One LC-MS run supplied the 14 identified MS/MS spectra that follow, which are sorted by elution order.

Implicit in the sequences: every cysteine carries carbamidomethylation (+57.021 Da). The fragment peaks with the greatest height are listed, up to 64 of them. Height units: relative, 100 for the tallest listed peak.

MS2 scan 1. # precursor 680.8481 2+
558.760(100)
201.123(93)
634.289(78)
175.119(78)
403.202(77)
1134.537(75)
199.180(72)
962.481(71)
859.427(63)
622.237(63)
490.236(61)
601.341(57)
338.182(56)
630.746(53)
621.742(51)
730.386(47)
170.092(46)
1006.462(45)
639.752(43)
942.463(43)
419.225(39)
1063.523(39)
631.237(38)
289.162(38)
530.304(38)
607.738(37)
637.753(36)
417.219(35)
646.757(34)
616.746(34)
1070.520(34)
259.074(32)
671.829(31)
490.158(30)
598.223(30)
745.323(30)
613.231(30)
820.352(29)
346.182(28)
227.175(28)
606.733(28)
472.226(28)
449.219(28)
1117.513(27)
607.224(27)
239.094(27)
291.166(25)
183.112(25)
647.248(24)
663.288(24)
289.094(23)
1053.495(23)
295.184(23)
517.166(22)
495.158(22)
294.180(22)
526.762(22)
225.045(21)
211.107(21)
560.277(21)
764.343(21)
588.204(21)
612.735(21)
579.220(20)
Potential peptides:
1. IIQM[Oxidation]EEAIQNR: 0.99
Elemental formula: C56H97N17O20S
Intensity explained: 27%
Cleavages seen: 9 of 10
Peak labels:
175.119  y_1
289.162  y_2
417.219  y_3
530.304  y_4
601.341  y_5
730.386  y_6
859.427  y_7
1006.462  y_8
227.175  b_2
942.463  y_8-CH4SO
1070.520  y_9-CH4SO
558.760  y_9-H2O++
199.180  a_2

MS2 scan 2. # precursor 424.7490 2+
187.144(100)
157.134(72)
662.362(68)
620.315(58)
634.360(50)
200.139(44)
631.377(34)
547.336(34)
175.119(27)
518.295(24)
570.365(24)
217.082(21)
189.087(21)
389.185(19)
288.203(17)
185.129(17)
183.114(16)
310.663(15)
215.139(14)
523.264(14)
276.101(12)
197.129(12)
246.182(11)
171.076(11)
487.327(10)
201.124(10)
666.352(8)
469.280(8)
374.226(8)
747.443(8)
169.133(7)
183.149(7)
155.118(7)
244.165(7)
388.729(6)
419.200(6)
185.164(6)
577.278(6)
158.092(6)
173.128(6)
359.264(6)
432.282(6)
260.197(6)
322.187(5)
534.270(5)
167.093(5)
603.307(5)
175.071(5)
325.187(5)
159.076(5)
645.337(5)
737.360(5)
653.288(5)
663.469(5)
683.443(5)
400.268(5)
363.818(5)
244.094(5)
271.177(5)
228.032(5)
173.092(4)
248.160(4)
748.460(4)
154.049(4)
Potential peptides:
1. TLM[Oxidation]QIVK: 0.98
Elemental formula: C37H69N9O11S
Intensity explained: 28%
Cleavages seen: 5 of 6
Peak labels:
246.182  y_2
359.264  y_3
487.327  y_4
244.165  y_4++
634.360  y_5
747.443  y_6
374.226  y_6++
215.139  b_2
570.365  y_5-CH4SO
683.443  y_6-CH4SO
197.129  b_2-H2O
187.144  a_2
389.185  internal LM[Oxidation]Q

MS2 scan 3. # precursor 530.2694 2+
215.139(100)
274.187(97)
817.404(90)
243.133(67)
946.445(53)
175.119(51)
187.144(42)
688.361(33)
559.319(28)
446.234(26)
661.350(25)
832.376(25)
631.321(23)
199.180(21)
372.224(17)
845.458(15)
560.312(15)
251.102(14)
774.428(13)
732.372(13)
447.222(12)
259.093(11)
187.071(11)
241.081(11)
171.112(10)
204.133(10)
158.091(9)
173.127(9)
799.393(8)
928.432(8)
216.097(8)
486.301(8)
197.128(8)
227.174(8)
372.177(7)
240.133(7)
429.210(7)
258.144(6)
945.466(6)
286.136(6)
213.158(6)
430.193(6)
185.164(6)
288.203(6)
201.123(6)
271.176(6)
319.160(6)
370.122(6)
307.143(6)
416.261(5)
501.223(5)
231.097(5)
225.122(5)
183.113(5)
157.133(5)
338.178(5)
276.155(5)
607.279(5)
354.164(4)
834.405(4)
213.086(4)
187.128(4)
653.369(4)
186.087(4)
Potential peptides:
1. IEEELGDVR: 0.99
Elemental formula: C44H74N12O18
Intensity explained: 60%
Cleavages seen: 7 of 8
Peak labels:
175.119  y_1
274.187  y_2
446.234  y_4
559.319  y_5
688.361  y_6
817.404  y_7
946.445  y_8
243.133  b_2
372.177  b_3
501.223  b_4
158.091  y_1-NH3
429.210  y_4-NH3
799.393  y_7-H2O
928.432  y_8-H2O
225.122  b_2-H2O
354.164  b_3-H2O
215.139  a_2
171.112  internal LG
231.097  internal EE-CO
241.081  internal EE-H2O
259.093  internal EE

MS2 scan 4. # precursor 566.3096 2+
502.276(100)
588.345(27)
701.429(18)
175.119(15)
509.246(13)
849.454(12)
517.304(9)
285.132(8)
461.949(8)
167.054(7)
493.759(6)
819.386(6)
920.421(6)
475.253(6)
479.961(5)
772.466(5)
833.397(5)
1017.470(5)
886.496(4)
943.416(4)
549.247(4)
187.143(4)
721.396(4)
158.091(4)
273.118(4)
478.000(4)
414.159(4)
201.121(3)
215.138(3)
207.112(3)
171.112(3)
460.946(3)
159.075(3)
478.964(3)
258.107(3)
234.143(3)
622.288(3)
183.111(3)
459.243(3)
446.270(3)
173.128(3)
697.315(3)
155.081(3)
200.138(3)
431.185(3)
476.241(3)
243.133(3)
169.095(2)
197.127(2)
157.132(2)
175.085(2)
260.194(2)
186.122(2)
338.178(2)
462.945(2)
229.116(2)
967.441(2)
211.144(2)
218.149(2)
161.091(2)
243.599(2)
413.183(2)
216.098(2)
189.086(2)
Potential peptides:
1. ASSNALAAASLR: 0.99
Elemental formula: C46H82N16O17
Intensity explained: 25%
Cleavages seen: 8 of 11
Peak labels:
175.119  y_1
446.270  y_4
517.304  y_5
588.345  y_6
701.429  y_7
772.466  y_8
886.496  y_9
159.075  b_2
431.185  b_5
158.091  y_1-NH3
413.183  b_5-H2O
414.159  b_5-NH3
273.118  internal SNA

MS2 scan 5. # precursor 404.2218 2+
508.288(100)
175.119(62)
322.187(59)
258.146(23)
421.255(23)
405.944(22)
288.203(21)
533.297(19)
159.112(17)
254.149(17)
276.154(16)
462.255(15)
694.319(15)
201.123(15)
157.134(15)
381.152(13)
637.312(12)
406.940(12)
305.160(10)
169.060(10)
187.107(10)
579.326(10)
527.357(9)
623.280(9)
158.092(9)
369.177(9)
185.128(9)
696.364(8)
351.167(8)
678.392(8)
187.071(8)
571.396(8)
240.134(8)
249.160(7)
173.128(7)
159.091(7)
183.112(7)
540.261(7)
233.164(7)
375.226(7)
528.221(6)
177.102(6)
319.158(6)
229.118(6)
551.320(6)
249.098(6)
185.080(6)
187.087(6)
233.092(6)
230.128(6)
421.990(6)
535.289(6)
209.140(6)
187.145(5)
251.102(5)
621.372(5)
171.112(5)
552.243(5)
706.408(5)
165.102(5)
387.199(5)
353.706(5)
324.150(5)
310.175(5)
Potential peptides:
1. EGISVFR: 0.99
Elemental formula: C36H58N10O11
Intensity explained: 42%
Cleavages seen: 6 of 6
Source protein: Uncharacterized protein isoform X1 (LOC107800772, A0A1S4ASC0)
Peak labels:
175.119  y_1
322.187  y_2
421.255  y_3
508.288  y_4
621.372  y_5
678.392  y_6
187.071  b_2
158.092  y_1-NH3
305.160  y_2-NH3
169.060  b_2-H2O
369.177  b_4-H2O
240.134  internal GIS-H2O
258.146  internal GIS

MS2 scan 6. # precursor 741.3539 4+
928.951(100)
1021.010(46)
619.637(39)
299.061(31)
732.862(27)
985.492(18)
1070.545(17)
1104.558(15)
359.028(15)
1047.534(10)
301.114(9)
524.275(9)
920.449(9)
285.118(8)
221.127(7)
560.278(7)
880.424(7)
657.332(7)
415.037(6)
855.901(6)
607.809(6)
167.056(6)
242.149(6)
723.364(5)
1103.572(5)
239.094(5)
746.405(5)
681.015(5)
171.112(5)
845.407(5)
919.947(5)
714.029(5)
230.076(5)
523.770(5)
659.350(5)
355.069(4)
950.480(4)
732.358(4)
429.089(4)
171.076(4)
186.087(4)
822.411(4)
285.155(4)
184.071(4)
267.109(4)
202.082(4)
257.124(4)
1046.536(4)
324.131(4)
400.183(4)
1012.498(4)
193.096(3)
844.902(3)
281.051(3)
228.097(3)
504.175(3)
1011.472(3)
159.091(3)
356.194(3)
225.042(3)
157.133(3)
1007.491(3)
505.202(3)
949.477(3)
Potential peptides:
1. GGSTGYDNAVALPAGGRGDEEELEKENVK: 0.90
Elemental formula: C123H196N36O49
Intensity explained: 58%
Cleavages seen: 8 of 28
Peak labels:
746.405  y_6
844.902  y_15++
880.424  y_16++
928.951  y_17++
619.637  y_17+++
985.492  y_18++
657.332  y_18+++
1021.010  y_19++
681.015  y_19+++
1070.545  y_20++
714.029  y_20+++
202.082  b_3
919.947  y_17-H2O++
1012.498  y_19-NH3++
184.071  b_3-H2O
285.118  b_4-H2O
505.202  b_6-H2O
171.112  internal AV
186.087  internal NA
230.076  internal DN
242.149  internal AVA
285.155  internal NAV
301.114  internal DNA
356.194  internal NAVA
400.183  internal DNAV
845.407  y_15++ 13C
920.449  y_17-H2O++ 13C

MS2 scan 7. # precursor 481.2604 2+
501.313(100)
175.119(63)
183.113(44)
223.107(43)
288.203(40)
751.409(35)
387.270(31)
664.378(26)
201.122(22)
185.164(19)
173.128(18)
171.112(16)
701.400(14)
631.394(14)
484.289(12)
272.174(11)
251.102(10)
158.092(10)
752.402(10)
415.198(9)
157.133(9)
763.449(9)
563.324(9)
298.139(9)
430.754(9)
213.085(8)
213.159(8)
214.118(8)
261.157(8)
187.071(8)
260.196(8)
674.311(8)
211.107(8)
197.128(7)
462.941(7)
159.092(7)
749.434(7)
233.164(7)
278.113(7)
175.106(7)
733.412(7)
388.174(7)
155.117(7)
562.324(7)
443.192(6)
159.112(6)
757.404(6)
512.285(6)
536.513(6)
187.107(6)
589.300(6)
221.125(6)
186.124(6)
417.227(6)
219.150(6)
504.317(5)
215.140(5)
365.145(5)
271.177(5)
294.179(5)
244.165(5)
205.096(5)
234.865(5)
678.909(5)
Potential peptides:
1. [Gln->pyro-Glu]-QVSYNVIR: 0.99
Elemental formula: C43H68N12O13
Intensity explained: 62%
Cleavages seen: 6 of 7
Peak labels:
175.119  y_1
288.203  y_2
387.270  y_3
501.313  y_4
664.378  y_5
751.409  y_6
211.107  b_2
298.139  b_3
674.311  b_6
158.092  y_1-NH3
271.177  y_2-NH3
484.289  y_4-NH3
417.227  y_7-NH3++
443.192  b_4-H2O
183.113  a_2
159.112  internal VS-CO
185.164  internal VI-CO
186.124  internal NV-CO
187.107  internal VS
213.159  internal VI
214.118  internal NV
223.107  internal SY-CO
251.102  internal SY
278.113  internal YN
365.145  internal SYN

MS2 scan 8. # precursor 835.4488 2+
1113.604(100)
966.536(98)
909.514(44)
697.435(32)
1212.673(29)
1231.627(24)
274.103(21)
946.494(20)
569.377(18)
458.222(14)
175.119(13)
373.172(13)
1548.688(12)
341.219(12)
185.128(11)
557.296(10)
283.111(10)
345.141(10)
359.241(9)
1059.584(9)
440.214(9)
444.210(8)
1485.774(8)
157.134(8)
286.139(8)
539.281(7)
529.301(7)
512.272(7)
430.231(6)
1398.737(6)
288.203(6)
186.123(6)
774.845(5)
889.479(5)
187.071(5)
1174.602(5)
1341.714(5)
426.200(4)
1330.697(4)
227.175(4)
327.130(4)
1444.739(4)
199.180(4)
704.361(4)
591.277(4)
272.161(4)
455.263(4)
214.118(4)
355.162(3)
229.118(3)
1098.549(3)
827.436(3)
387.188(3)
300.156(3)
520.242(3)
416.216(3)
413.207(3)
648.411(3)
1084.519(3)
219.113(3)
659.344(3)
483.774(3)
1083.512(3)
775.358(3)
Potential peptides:
1. LASGEVFGPDQPIALR: 0.99
Elemental formula: C75H120N20O23
Intensity explained: 73%
Cleavages seen: 12 of 15
Peak labels:
175.119  y_1
288.203  y_2
359.241  y_3
569.377  y_5
697.435  y_6
909.514  y_8
455.263  y_8++
966.536  y_9
483.774  y_9++
1113.604  y_10
1212.673  y_11
1341.714  y_12
1398.737  y_13
1485.774  y_14
185.128  b_2
272.161  b_3
458.222  b_5
557.296  b_6
704.361  b_7
440.214  b_5-H2O
539.281  b_6-H2O
1083.512  b_11-H2O
157.134  a_2
430.231  a_5
529.301  a_6
187.071  internal GE
229.118  internal EV
274.103  internal SGE
286.139  internal GEV
345.141  internal ASGE
373.172  internal SGEV
1084.519  b_11-H2O 13C

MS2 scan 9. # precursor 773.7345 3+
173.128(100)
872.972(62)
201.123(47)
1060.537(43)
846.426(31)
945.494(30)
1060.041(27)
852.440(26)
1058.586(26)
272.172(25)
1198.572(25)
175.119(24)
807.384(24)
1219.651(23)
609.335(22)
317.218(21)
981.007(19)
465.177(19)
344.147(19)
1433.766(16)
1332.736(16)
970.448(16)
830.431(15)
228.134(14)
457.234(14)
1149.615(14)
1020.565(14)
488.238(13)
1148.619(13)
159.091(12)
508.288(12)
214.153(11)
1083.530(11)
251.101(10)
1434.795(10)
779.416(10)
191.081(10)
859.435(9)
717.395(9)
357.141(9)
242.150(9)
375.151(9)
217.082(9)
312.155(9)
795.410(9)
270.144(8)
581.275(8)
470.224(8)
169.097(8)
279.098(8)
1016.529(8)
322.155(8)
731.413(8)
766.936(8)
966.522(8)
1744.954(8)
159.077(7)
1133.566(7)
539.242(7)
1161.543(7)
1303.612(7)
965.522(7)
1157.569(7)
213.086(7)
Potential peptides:
1. TVSASEPDVTLAQQIQHEIPR: 0.98
Elemental formula: C99H163N29O35
Intensity explained: 50%
Cleavages seen: 13 of 20
Source protein: TOM1-like protein 2 (LOC107817777, A0A1S4CDB0)
Peak labels:
175.119  y_1
272.172  y_2
779.416  y_6
1020.565  y_8
1148.619  y_9
1219.651  y_10
1332.736  y_11
717.395  y_12++
766.936  y_13++
872.972  y_15++
981.007  y_17++
1016.529  y_18++
1060.041  y_19++
201.123  b_2
270.144  b_3-H2O
173.128  a_2
159.077  internal SA
213.086  internal PD
214.153  internal QI-CO
217.082  internal SE
242.150  internal QI
312.155  internal PDV
375.151  internal SASE
1060.537  y_19++ 13C
1149.615  y_9 13C
Likely co-fragmented peptide: ISDTALVDAAVLSDR (2+, m/z 773.41): b_5 488.238, y_8 846.426, y_9 945.494, y_10 1058.586

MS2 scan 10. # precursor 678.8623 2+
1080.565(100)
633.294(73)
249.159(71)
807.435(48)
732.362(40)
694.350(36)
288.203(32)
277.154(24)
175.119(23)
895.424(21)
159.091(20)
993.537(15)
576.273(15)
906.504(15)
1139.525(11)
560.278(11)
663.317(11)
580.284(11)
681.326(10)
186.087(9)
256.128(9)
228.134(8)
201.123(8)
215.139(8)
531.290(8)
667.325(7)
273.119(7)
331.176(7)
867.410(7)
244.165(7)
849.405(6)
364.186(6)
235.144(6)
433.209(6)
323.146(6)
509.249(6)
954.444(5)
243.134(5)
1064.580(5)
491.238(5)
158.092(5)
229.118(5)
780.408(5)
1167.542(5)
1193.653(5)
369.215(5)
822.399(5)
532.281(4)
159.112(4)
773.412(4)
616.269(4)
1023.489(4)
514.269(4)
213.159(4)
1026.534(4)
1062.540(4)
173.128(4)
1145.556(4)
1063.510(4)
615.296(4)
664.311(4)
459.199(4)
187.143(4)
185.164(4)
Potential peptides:
1. YLSSVLYQDLR: 0.99
Elemental formula: C62H97N15O19
Intensity explained: 51%
Cleavages seen: 9 of 10
Peak labels:
175.119  y_1
288.203  y_2
531.290  y_4
694.350  y_5
807.435  y_6
906.504  y_7
993.537  y_8
1080.565  y_9
1193.653  y_10
277.154  b_2
364.186  b_3
158.092  y_1-NH3
433.209  b_4-H2O
532.281  b_5-H2O
249.159  a_2
173.128  internal LS-CO
185.164  internal VL-CO
201.123  internal LS
213.159  internal VL
229.118  internal DL

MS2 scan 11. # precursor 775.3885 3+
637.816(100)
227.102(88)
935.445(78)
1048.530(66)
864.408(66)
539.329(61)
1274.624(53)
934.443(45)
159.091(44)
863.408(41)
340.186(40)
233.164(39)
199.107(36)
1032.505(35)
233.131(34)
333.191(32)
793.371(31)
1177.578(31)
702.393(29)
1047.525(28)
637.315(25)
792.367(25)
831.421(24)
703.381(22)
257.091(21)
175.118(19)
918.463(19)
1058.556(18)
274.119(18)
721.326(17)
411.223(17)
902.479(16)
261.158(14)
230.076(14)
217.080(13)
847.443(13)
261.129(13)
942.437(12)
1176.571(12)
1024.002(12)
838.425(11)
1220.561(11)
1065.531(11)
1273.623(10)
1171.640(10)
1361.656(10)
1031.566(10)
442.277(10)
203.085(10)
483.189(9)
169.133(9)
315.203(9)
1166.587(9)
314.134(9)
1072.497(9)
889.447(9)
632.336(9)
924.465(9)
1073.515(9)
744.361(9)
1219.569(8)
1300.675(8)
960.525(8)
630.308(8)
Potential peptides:
1. LFSEATNFNELNQLAEEAKR: 0.90
Elemental formula: C101H158N28O35
Intensity explained: 13%
Cleavages seen: 9 of 19
Peak labels:
175.118  y_1
632.336  y_5
703.381  y_6
1058.556  y_9
1171.640  y_10
1300.675  y_11
838.425  y_14++
924.465  y_16++
1032.505  y_18++
261.158  b_2
1024.002  y_18-NH3++
233.164  a_2
Likely co-fragmented peptide: WSPELAAACEVWK (2+, m/z 773.87): b_2 274.119, y_2 333.191, y_6 792.367, y_7 863.408, y_8 934.443, y_9 1047.525, y_10 1176.571, y_11 1273.623

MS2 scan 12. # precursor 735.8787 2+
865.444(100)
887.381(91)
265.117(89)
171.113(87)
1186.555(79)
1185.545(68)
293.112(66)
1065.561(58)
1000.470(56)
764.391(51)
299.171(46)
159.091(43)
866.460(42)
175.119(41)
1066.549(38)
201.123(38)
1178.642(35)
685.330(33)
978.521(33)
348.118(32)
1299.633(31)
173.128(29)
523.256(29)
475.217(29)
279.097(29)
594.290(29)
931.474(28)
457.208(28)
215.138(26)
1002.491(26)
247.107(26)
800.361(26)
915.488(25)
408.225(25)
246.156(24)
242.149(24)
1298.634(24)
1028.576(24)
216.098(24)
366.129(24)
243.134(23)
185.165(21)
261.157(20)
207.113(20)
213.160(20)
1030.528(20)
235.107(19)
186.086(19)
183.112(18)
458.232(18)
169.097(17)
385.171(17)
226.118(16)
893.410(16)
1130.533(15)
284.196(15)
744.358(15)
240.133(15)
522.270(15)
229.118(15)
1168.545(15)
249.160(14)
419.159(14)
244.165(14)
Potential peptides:
1. EYLSITGLADFNK: 0.99
Elemental formula: C67H103N15O22
Intensity explained: 28%
Cleavages seen: 9 of 12
Peak labels:
261.157  y_2
408.225  y_3
523.256  y_4
594.290  y_5
865.444  y_8
978.521  y_9
1065.561  y_10
1178.642  y_11
293.112  b_2
764.391  b_7
475.217  b_4-H2O
265.117  a_2
242.149  internal GLA

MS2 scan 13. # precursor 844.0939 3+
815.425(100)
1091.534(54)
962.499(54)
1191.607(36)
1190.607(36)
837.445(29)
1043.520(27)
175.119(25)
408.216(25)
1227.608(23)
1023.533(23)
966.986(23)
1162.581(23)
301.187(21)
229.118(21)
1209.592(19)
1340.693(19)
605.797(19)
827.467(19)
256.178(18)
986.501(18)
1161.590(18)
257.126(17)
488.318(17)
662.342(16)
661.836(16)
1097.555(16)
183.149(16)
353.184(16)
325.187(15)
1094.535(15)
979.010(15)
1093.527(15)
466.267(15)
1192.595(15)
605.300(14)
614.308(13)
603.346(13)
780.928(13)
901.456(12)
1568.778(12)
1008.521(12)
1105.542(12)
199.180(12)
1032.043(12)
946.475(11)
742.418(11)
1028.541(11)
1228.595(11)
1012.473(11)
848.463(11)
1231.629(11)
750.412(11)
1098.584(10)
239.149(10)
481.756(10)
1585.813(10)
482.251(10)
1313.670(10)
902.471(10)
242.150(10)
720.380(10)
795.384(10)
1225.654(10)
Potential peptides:
1. VRPLFEDEGPSIVEFPDDVTLR: 0.90
Elemental formula: C114H176N28O37
Intensity explained: 54%
Cleavages seen: 12 of 21
Peak labels:
175.119  y_1
488.318  y_4
603.346  y_5
815.425  y_7
408.216  y_7++
962.499  y_8
481.756  y_8++
1091.534  y_9
1190.607  y_10
256.178  b_2
742.418  b_6
986.501  b_8
1043.520  b_9
1227.608  b_11
614.308  b_11++
1340.693  b_12
720.380  b_13++
1568.778  b_14
239.149  b_2-NH3
1209.592  b_11-H2O
605.300  b_11-H2O++
605.797  b_11-NH3++
661.836  b_12-H2O++
662.342  b_12-NH3++
229.118  internal VE
1191.607  y_10 13C

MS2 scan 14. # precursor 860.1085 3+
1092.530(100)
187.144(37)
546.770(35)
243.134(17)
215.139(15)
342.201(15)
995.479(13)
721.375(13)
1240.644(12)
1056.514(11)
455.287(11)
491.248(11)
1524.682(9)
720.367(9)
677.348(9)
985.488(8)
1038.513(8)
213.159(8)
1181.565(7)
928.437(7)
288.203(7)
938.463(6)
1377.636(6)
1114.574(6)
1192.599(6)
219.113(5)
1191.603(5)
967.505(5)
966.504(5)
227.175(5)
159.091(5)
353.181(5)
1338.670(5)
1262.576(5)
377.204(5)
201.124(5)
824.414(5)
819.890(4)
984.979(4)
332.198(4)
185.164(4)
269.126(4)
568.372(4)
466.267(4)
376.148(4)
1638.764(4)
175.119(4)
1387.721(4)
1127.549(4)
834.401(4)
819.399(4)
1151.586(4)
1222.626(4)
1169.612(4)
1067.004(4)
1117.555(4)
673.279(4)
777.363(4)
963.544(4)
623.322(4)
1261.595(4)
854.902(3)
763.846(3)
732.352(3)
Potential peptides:
1. IEVLLGSDDGGLAFVPGNFSVSAGEK: 0.99
Elemental formula: C115H180N28O39
Intensity explained: 61%
Cleavages seen: 14 of 25
Peak labels:
491.248  y_5
677.348  y_7
824.414  y_8
938.463  y_9
995.479  y_10
1092.530  y_11
546.770  y_11++
1191.603  y_12
1338.670  y_13
243.134  b_2
342.201  b_3
455.287  b_4
568.372  b_5
1056.514  b_11
1169.612  b_12
1240.644  b_13
1387.721  b_14
1038.513  b_11-H2O
1151.586  b_12-H2O
1222.626  b_13-H2O
215.139  a_2
185.164  internal VL-CO
213.159  internal VL
219.113  internal AF
227.175  internal LL
269.126  internal PGN
332.198  internal LAF
1192.599  y_12 13C

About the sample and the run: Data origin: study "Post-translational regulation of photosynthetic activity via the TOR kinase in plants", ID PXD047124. Origin (species): Nicotiana benthamiana. Recorded for this sample: material: leaf; treatment: biotin labelling; time: 30 min; extract: streptavidin enrichment of biotinylated proteins. The digestion used trypsin. The spectra come from Q Exactive, and fragmentation was by HCD.